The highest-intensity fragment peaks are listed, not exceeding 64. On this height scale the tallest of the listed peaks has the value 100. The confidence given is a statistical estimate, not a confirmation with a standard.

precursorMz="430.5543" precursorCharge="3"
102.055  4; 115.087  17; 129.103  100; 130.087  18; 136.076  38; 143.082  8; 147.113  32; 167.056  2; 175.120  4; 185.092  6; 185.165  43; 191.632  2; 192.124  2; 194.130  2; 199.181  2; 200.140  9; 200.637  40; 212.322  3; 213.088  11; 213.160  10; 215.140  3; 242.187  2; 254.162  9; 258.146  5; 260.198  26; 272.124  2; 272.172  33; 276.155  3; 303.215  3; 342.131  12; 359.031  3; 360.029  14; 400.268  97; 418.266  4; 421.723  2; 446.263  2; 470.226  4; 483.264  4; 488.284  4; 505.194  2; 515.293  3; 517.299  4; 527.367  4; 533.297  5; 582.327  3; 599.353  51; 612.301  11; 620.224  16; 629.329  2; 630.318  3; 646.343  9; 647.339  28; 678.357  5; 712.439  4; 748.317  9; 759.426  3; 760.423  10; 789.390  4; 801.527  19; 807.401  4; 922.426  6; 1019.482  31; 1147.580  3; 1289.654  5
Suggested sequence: AAKPDEYDPRK [0.99]
Elemental formula: C56H88N16O19
Explained intensity: 56%
Cleavages seen: 9 of 10
Protein: Probable fructose-bisphosphate aldolase (fbaA, P13243)
Location: 249-259
Protein's organism: Bacillus subtilis
Precursor neutral mass: 1288.641 Da
Peptide ends: one end was not made by the enzyme
Fragment ions:
| m/z | ion |
|---|---|
| 147.113 | y1 |
| 303.215 | y2 |
| 400.268 | y3 |
| 200.637 | y3++ |
| 515.293 | y4 |
| 678.357 | y5 |
| 807.401 | y6 |
| 922.426 | y7 |
| 1019.482 | y8 |
| 1147.580 | y9 |
| 143.082 | b2 |
| 612.301 | b6 |
| 129.103 | y1-H2O |
| 130.087 | y1-NH3 |
| 192.124 | y3-NH3++ |
| 789.390 | y6-H2O |
| 115.087 | a2 |
| 1289.654 | prec |
| 342.131 | PDE internal |
| 470.226 | KPDE internal |
| 505.194 | PDEY internal |
| 620.224 | PDEYD internal |
| 102.055 | E immonium |
| 136.076 | Y immonium |

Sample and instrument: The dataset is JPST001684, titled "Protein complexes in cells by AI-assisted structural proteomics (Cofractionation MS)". Sample origin: Bacillus subtilis subsp. subtilis str. 168. The protein sample was treated with trypsin for digestion. Source instrument: Q Exactive.